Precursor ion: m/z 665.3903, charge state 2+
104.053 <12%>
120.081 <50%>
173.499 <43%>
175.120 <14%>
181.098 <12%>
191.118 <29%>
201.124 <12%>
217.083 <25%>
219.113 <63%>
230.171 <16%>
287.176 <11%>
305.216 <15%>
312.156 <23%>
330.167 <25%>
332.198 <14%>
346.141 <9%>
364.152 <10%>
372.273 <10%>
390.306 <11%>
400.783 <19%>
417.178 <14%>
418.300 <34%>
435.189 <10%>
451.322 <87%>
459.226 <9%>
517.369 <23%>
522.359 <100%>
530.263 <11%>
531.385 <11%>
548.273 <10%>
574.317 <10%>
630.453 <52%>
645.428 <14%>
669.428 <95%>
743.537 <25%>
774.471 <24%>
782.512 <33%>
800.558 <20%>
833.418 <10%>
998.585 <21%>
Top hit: FAISELFAK(tmtpro)
ID confidence: high
PTMs: a TMTpro tag on K9
Formula: C58[13C]7H101N11[15N]2O16
Intensity explained: 59%
Backbone bonds with an ion: 6 of 8
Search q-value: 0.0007
Protein: Nucleolin (Ncl, P09405)
Taxon: Mus musculus
Observed mass: 1328.766 Da
Interpreted peaks: imm F (120.081); a2+ (191.118); int(IS) (201.124); int(SE) (217.083); b2+ (219.113); whole tag (305.216); int(ISE-H2O) (312.156); int(ISE) (330.167); b3+ (332.198); y1+ (451.322); y2+ (522.359); b5-H2O+ (530.263); b5+ (548.273); y3+ (669.428); y4+ (782.512); y6+ (998.585)

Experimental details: Species sampled: Mus musculus. The protein sample was treated with trypsin for digestion. The peptide ions were fragmented by HCD; the mass spectrometer was Orbitrap Fusion.